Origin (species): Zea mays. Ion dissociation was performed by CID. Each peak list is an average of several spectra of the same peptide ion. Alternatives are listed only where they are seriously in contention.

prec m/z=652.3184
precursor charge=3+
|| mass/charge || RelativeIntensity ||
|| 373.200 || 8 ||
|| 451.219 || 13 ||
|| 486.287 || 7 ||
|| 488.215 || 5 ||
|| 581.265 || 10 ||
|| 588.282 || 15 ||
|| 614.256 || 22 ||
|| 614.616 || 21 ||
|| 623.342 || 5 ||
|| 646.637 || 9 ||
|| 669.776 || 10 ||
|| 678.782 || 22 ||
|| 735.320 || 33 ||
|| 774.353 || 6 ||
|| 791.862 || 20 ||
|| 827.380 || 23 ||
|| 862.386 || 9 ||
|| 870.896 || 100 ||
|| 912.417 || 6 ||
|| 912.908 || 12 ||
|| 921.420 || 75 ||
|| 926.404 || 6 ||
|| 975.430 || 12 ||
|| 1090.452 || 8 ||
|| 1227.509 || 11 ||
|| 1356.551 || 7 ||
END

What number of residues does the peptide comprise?
16 amino acid residues.

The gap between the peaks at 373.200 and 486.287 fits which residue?
The distance between the peaks is 113.087, which fits the residue mass of leucine or isoleucine (L/I), 113.084.

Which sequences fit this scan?
1) ITSALIEHDSNWHFER	99%

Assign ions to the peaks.
m/z 870.896: y14^2
m/z 921.420: y15^2
m/z 735.320: y11^2
m/z 827.380: y13^2
m/z 614.256: y9^2
m/z 678.782: y10^2
m/z 614.616: y15^3
m/z 791.862: y12^2
m/z 588.282: y4
m/z 451.219: y3
m/z 912.908: y15-NH3^2
m/z 975.430: y7
m/z 1227.509: y9
m/z 669.776: y10-H2O^2
m/z 646.637: p-NH3^3
m/z 862.386: y14-NH3^2
m/z 373.200: b4
m/z 1090.452: y8
m/z 486.287: b5
m/z 1356.551: y10
m/z 912.417: y15-H2O^2
m/z 774.353: y5
m/z 488.215: y7^2